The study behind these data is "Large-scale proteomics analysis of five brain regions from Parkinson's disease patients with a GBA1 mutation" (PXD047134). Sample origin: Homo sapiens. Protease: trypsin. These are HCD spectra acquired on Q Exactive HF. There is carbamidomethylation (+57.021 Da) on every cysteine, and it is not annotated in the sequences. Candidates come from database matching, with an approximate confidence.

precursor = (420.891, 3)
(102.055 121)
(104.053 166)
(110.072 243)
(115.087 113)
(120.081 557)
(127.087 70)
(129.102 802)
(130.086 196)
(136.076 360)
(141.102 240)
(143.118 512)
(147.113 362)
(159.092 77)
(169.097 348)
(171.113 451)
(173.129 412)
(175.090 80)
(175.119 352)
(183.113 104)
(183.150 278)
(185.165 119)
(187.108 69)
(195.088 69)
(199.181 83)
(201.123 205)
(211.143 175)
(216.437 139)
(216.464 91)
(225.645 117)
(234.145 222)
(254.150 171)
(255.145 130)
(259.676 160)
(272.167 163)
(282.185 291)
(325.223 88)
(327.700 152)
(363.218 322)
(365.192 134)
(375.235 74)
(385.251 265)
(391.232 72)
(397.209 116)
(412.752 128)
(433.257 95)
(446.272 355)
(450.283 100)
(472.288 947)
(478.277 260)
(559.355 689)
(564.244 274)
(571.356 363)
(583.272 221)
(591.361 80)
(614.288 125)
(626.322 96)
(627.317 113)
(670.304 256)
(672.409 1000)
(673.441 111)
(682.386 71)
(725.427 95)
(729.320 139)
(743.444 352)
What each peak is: 102.055 [E immonium]; 110.072 [H immonium]; 129.102 [y1-H2O]; 130.086 [y1-NH3]; 136.076 [Y immonium]; 143.118 [a2]; 147.113 [y1]; 171.113 [b2]; 234.145 [y2]; 365.192 [b4]; 397.209 [y3]; 450.283 [a5]; 478.277 [b5]; 583.272 [y5]; 591.361 [b6]; 670.304 [y6]
Interpretation: LGHGLLSGEYSK
Assignment confidence: 99%
Other contenders: -
Mods: none
Molecular formula: C56H89N15O18
Calculated monoisotopic mass: 1259.6510 Da
Intensity explained: 29%
Bond coverage: 8 of 11
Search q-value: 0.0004
Protein match: Ubiquitin carboxyl-terminal hydrolase 5 (USP5, P45974)
Residues: 380-391
Taxon: Homo sapiens
Neutral mass: 1259.651 Da
Order not fixed by the main ion series: L1-G2, H3-G4, G8-E9